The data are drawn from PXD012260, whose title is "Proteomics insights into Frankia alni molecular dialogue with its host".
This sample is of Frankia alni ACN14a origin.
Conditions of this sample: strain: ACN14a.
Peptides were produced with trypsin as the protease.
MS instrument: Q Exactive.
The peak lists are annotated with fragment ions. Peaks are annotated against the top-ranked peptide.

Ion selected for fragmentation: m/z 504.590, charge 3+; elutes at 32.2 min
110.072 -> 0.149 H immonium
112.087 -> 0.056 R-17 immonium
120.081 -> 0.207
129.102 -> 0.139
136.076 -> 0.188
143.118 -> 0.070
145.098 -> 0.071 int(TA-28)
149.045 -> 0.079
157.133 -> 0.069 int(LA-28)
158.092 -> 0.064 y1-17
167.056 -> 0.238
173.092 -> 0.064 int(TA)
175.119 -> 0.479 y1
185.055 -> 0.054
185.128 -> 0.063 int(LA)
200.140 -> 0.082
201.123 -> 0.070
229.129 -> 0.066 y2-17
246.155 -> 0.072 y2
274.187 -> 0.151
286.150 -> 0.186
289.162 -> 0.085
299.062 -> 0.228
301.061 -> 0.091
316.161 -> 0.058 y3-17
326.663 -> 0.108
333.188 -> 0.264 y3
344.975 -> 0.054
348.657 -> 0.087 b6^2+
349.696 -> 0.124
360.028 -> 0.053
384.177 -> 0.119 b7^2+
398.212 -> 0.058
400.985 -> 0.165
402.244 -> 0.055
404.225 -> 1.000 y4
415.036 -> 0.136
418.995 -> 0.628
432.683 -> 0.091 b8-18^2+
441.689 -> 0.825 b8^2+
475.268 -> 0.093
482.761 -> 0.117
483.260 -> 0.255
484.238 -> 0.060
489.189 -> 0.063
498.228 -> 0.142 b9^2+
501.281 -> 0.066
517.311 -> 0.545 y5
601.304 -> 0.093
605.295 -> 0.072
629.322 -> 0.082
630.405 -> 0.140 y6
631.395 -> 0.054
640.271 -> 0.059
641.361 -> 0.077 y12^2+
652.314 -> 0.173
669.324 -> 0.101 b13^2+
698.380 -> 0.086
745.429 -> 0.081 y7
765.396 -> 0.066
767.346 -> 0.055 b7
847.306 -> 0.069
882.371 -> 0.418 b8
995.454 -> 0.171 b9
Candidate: DDHRTAADLLASAR
Posterior probability: 99%
Runners-up: n/a
Modifications: none
Calculated monoisotopic mass: 1510.7488 Da
Backbone bonds with an ion: 9 of 13
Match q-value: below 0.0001
From protein: Adenylate cyclase (FRAAL6555, Q0RBK6)
Position in protein: 712-725
Protein's organism: Frankia alni